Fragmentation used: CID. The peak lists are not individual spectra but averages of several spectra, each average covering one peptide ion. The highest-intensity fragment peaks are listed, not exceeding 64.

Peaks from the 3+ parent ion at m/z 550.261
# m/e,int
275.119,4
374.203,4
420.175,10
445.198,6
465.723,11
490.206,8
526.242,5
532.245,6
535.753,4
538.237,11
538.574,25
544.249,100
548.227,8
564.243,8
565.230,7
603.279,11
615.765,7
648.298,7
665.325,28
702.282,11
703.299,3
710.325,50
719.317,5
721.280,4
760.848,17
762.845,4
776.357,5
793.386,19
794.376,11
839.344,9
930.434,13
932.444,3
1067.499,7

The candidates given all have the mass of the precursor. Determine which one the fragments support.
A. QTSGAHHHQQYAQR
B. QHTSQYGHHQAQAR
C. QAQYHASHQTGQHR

A
Number of matched b and y ions: 10 for A, 3 for B and 2 for C.

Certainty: almost certain, 99%
What each peak is:
275.119 int. HH
374.203 y3
420.175 b8-NH3^2
445.198 b5
465.723 y7^2
544.249 prec-H2O^3
548.227 b10-NH3^2
564.243 b6-H2O
565.230 b6-NH3
648.298 y5-NH3
665.325 y5
702.282 b7-NH3
710.325 y12^2
719.317 b7
760.848 y13^2
776.357 y6-NH3
793.386 y6
794.376 y6 iso1
839.344 b8-NH3
930.434 y7
1067.499 y8